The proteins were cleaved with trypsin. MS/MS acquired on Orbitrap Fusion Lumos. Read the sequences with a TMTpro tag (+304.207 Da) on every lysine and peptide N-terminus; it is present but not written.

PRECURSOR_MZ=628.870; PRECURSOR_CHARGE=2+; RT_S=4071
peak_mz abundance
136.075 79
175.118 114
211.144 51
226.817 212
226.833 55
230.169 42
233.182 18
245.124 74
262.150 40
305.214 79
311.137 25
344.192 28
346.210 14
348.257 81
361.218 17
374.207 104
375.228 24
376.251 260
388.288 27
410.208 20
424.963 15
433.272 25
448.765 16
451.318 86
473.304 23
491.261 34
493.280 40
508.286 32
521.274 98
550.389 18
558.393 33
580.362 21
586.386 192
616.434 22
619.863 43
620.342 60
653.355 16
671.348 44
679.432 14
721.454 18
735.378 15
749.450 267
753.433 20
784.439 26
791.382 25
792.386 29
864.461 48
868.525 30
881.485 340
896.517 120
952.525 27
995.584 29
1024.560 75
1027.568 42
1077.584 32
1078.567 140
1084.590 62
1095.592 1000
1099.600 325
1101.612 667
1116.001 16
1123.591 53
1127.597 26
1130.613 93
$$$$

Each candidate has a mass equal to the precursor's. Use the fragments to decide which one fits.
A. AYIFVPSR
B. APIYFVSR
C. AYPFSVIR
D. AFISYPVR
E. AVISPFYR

Select B (APIYFVSR). b and y ion matches: 5 for A, 13 for B, 3 for C, 3 for D and 3 for E.

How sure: 0.99
Matched peaks: Imm-Y 136.075, y1 175.118, y2-NH3 245.124, y2 262.150, cleaved tag 305.214, y3-NH3 344.192, a1 348.257, y3 361.218, internal PIY 374.207, b1 376.251, internal YFV 410.208, b2 473.304, y4-NH3 491.261, y4 508.286, internal PIYF 521.274, a3 558.393, b3 586.386, precursor-H2O²⁺ 619.863, internal PIYFV 620.342, y5 671.348, a4 721.454, b4 749.450, y6 784.439, y7-NH3 864.461, a5 868.525, y7 881.485, b5 896.517, b6 995.584